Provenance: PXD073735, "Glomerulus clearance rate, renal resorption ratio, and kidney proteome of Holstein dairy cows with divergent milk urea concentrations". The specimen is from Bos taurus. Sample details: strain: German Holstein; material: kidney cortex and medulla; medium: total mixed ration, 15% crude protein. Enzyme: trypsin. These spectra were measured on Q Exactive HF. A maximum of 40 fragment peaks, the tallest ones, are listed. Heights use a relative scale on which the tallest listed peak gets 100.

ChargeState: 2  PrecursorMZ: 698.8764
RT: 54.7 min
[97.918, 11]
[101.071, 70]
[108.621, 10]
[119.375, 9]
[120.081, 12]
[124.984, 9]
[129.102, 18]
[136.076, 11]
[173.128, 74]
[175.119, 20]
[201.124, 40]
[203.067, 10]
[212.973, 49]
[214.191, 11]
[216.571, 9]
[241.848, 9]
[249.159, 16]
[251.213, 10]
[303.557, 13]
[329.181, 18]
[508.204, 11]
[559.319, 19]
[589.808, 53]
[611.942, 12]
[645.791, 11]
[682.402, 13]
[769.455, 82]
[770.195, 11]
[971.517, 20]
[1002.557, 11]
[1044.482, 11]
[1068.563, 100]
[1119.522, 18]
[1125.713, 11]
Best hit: TVQPSDPLSSPLR [99%]
Mods: none | Bond coverage: 6 of 12 | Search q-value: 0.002 | Source protein: Cadherin-16 (CDH16, Q5E9G7) | Protein positions: 585-597 | Species: Bos taurus | Measured neutral mass: 1395.738 Da | Specificity: one end was not made by the enzyme
Ion assignments: 101.071 -> immonium Q | 173.128 -> a2 | 175.119 -> y1 | 201.124 -> b2 | 203.067 -> int. SD | 329.181 -> b3 | 559.319 -> y5 | 589.808 -> y11-H2O^2 | 769.455 -> y7 | 971.517 -> y9 | 1068.563 -> y10